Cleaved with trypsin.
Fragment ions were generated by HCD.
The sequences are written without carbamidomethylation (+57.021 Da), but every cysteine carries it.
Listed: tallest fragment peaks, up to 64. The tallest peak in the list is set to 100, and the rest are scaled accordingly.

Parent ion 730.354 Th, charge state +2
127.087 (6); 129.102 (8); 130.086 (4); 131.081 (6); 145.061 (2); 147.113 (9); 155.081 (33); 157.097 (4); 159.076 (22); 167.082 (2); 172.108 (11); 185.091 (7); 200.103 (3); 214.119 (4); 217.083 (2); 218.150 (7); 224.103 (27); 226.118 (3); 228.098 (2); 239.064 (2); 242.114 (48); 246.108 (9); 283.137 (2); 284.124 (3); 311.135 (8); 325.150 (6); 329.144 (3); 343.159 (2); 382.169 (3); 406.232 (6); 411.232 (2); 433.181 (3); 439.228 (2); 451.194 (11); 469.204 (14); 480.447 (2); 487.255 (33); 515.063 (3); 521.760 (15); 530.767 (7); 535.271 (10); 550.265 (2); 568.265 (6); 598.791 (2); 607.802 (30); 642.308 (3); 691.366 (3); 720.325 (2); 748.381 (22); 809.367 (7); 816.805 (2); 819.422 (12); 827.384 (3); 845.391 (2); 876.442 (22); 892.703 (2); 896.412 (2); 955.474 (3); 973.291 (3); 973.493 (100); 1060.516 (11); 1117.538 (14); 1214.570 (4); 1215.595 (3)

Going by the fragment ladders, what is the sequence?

Charge 2+ and m/z 730.354 put the neutral mass of the precursor at 1458.693 Da.

Series: y; read from: C-terminus; start: water plus a proton (19.018):
y1 147.113: +128.095 = K
y2 218.150: +71.037 = A
y4 406.232: +188.082 = a gap, perhaps S + T
y5 535.271: +129.039 = a gap consistent with E
y? 691.366: +156.095 = a gap, perhaps R, or G + V
y? 748.381: +57.015 = G
y? 819.422: +71.041 = A
y? 876.442: +57.020 = G
y? 973.493: +97.051 = P
y? 1060.516: +87.023 = S
y? 1117.538: +57.022 = G
The last y ion falls 342.16 short of MH+, which corresponds to a gap, perhaps R + W

Starting from a proton (1.007), the b series reads from the N-terminus:
b2 159.076: +158.069 = a gap, perhaps A + S, or G + T
b3 246.108: +87.032 = S
b4 343.159: +97.051 = P

Reading, N- to C-terminus: [gap 158.069]SPGSPGAG[gap 156.095][gap 129.039][gap 188.082]AK (unresolved stretches are given as masses).

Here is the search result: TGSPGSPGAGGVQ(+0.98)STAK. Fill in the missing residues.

- TG: calculated 158.069, observed 158.069
- GV: calculated 156.090, observed 156.095
- Q(+0.98): calculated 129.043, observed 129.039
- ST: calculated 188.080, observed 188.082
Total: 1458.695 Da calculated, 1458.693 Da from the precursor.

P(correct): 0.99
Peak assignments: 147.113 is y1; 218.150 is y2; 406.232 is y4; 535.271 is y5; 691.366 is y7; 748.381 is y8; 819.422 is y9; 876.442 is y10; 973.493 is y11; 487.255 is y11²⁺; 1060.516 is y12; 530.767 is y12²⁺; 1117.538 is y13; 607.802 is y14²⁺; 159.076 is b2; 246.108 is b3; 343.159 is b4; 129.102 is y1-H2O; 130.086 is y1-NH3; 955.474 is y11-H2O; 521.760 is y12-H2O²⁺; 550.265 is y13-H2O²⁺; 598.791 is y14-H2O²⁺; 642.308 is y15-H2O²⁺; 228.098 is b3-H2O; 325.150 is b4-H2O; 382.169 is b5-H2O; 469.204 is b6-H2O; 131.081 is a2; 127.087 is internal PG-CO; 145.061 is internal GS; 155.081 is internal PG; 157.097 is internal GV; 167.082 is internal SP-H2O; 185.091 is internal SP; 214.119 is internal GGV; 217.083 is internal Q(+0.98)S; 224.103 is internal GSP-H2O; 226.118 is internal PGA; 242.114 is internal GSP; 283.137 is internal PGAG; 329.144 is internal SPGS; 439.228 is internal PGAGGV